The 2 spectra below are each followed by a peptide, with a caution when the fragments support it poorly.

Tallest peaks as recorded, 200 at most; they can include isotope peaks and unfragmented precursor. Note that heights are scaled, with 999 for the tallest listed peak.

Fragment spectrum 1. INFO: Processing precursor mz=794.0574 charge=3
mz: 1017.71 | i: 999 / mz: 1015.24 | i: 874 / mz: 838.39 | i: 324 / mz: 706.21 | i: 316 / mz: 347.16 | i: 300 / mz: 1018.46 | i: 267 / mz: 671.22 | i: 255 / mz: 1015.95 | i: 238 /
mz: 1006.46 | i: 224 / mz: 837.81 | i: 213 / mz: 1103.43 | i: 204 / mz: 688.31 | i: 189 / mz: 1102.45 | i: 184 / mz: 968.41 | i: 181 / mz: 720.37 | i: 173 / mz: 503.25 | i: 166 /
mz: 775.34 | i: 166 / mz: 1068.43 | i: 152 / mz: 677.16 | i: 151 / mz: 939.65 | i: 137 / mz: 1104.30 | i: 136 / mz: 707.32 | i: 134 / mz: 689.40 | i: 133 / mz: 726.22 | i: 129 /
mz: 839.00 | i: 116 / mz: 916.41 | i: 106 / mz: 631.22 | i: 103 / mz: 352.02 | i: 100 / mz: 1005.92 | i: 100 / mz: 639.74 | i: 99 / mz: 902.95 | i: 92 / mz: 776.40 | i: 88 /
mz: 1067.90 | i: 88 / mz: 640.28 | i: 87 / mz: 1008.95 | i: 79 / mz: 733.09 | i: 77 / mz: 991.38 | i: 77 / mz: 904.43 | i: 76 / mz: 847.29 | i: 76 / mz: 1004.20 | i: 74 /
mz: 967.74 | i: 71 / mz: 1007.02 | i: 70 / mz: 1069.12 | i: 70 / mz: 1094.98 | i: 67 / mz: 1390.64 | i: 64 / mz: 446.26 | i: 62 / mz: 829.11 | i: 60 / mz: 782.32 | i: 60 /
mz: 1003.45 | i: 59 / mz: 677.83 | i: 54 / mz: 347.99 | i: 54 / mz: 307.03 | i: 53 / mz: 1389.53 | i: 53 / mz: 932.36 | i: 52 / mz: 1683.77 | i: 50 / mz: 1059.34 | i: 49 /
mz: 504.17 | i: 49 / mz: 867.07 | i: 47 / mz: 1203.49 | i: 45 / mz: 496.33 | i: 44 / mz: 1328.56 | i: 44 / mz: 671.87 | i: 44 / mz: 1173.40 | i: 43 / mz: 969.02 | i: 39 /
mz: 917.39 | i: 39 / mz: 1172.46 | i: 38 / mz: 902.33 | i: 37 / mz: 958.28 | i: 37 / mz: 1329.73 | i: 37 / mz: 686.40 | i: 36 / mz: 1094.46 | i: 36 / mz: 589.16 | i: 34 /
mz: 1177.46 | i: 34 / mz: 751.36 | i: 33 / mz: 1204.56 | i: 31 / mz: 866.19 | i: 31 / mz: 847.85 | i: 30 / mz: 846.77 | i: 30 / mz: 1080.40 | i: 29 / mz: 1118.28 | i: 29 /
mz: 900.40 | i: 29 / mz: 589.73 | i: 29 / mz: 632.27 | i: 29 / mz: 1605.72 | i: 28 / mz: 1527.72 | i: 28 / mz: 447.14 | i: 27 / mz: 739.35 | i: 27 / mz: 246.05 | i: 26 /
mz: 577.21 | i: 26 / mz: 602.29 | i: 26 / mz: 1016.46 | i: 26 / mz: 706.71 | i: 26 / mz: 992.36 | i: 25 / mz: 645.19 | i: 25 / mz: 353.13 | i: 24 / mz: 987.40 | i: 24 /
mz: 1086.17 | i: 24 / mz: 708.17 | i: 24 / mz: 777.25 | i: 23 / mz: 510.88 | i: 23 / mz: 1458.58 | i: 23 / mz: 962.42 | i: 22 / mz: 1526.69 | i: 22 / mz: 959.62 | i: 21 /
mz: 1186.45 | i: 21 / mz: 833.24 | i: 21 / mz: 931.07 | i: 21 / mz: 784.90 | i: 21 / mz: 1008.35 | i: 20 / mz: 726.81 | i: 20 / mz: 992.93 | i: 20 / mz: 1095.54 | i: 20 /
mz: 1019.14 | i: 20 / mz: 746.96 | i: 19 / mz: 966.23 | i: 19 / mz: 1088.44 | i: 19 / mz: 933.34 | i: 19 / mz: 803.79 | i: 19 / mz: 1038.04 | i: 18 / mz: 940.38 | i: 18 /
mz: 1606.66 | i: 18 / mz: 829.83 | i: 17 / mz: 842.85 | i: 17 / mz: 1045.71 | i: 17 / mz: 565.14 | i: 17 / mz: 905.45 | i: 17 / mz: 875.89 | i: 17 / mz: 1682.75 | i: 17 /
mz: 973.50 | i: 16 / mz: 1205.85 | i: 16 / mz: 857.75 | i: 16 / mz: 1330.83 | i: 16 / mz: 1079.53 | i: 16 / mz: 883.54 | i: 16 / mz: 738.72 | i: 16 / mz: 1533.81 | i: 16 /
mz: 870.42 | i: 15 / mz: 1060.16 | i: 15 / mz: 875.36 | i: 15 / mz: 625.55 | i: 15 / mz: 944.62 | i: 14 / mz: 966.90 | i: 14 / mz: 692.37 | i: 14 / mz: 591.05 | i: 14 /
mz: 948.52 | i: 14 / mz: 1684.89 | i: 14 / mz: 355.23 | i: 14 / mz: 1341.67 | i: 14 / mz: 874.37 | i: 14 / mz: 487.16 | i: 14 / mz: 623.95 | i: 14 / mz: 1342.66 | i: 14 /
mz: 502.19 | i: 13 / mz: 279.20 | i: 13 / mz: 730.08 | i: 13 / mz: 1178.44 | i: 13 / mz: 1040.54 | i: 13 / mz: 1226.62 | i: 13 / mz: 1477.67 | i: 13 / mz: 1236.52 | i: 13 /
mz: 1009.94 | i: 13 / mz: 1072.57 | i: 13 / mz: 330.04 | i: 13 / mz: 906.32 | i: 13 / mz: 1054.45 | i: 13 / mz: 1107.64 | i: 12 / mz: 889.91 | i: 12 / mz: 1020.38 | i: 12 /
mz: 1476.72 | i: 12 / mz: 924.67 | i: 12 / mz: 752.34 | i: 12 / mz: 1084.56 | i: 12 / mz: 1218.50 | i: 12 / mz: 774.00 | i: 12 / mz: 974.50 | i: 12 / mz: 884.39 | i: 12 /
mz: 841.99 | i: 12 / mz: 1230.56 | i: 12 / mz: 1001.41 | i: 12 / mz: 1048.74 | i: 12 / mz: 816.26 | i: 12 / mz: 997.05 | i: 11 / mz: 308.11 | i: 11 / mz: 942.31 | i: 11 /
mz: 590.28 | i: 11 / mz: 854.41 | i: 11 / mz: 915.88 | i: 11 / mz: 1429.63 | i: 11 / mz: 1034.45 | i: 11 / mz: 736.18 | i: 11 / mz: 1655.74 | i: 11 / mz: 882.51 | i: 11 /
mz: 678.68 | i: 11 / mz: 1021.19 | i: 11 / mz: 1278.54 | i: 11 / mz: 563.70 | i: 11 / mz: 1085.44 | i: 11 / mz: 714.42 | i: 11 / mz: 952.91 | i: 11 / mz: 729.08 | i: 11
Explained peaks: none made
Candidate: unidentified

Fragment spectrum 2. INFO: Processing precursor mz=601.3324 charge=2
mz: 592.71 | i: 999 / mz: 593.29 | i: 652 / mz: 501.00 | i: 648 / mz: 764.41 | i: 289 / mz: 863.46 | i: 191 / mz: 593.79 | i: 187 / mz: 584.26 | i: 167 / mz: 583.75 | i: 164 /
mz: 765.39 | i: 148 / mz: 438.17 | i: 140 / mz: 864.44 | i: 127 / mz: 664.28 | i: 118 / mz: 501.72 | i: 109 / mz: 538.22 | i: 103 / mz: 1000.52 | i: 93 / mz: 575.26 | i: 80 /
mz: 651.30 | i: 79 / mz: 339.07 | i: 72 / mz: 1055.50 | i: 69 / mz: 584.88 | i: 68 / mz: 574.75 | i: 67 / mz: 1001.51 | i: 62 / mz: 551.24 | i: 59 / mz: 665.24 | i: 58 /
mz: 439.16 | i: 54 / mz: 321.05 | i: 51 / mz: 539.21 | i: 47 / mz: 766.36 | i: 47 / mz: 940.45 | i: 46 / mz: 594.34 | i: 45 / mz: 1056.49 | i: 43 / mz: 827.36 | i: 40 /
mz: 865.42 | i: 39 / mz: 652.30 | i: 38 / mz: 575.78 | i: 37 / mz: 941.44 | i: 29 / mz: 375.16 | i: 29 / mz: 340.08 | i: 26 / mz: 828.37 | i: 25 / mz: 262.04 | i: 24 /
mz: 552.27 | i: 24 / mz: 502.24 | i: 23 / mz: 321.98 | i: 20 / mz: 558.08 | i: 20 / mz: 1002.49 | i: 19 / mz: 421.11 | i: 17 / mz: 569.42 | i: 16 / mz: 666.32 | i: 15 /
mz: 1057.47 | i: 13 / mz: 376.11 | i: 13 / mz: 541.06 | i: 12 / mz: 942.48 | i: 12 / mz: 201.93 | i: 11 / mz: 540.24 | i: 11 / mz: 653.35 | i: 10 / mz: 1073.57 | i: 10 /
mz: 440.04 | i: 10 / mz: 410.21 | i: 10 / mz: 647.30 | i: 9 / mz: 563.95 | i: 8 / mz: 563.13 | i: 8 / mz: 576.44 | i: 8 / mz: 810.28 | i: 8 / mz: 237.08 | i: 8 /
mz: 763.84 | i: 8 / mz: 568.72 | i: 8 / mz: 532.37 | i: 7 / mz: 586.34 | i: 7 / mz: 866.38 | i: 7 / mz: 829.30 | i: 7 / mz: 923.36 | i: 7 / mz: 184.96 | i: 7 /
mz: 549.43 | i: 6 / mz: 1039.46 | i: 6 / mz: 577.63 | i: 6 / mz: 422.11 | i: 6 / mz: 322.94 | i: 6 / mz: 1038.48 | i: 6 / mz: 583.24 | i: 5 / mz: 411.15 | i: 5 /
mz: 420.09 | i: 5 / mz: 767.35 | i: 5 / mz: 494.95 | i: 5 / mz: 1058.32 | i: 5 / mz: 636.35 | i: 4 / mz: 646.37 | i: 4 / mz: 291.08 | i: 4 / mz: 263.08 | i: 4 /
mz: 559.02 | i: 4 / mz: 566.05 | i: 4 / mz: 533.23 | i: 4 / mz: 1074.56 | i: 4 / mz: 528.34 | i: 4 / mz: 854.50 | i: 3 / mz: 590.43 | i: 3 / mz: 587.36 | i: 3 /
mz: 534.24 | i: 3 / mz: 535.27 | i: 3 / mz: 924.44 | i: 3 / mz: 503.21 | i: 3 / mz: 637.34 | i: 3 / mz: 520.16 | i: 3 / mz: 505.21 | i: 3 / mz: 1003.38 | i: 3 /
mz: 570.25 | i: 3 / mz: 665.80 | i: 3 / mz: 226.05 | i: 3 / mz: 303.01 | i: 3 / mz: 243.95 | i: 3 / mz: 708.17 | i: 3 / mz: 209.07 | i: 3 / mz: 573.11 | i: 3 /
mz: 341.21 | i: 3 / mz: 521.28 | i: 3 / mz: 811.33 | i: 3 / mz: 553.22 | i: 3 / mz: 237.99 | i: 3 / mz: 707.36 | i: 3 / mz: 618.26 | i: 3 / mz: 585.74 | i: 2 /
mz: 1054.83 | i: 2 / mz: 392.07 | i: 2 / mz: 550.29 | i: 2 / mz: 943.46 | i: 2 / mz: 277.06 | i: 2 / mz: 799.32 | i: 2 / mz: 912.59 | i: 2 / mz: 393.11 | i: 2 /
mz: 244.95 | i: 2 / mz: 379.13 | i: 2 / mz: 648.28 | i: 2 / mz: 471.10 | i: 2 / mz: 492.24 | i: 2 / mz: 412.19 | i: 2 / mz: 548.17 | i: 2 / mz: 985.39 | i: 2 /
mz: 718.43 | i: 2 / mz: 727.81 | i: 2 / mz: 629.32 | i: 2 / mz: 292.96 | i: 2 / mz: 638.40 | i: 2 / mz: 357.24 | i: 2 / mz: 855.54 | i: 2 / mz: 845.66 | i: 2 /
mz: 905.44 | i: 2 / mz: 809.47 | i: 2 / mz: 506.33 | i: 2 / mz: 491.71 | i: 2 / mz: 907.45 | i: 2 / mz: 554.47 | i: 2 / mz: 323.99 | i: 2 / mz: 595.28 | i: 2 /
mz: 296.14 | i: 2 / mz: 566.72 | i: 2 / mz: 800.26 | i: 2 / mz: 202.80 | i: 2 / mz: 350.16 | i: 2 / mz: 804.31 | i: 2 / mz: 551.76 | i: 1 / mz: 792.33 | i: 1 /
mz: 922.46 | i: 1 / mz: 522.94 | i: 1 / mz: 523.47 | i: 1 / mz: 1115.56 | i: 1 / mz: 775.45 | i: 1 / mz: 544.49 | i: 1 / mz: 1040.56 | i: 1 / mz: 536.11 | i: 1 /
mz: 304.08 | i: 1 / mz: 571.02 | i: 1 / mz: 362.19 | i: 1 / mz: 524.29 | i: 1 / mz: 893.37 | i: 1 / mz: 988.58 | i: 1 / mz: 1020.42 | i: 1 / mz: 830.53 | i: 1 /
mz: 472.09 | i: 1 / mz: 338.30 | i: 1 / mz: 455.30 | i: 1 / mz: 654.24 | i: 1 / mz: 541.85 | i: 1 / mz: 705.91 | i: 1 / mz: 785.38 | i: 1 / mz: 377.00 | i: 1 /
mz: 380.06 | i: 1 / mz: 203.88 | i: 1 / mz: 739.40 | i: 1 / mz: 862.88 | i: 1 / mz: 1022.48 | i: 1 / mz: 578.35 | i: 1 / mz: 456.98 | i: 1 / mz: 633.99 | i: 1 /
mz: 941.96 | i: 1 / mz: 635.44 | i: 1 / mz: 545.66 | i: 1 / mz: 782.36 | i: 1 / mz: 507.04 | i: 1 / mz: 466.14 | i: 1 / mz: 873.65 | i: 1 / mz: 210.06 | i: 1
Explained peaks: 262.04 = y(2) +DK; 375.16 = y(3) +L; 538.22 = y(4) +Y; 651.30 = y(5) +I; 764.41 = y(6) +L; 863.46 = y(7) +V; 1000.52 = y(8) +H; 501.00 = y(8)^2; 339.07 = b(3) +SNH; 438.17 = b(4) +V; 551.24 = b(5) +L; 664.28 = b(6) +I; 827.36 = b(7) +Y; 940.45 = b(8) +L; 1055.50 = b(9) +D; 321.05 = b(3)-H2O; 593.29 = p-NH3^2; 439.16 = b(4) iso1; 539.21 = y(4) iso1; 652.30 = y(5) iso1; 665.24 = b(6) iso1; 765.39 = y(6) iso1; 828.37 = b(7) iso1; 864.44 = y(7) iso1; 941.44 = b(8) iso1; 1001.51 = y(8) iso1; 1056.49 = b(9) iso1
Candidate: SNHVLIYLDK (prob. 99%)

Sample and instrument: The sample material stems from Homo sapiens. Proteins were subjected to digestion with trypsin. Analysis was carried out on LTQ Orbitrap Velos. MS2 resolution: low (0.5 m/z tolerance).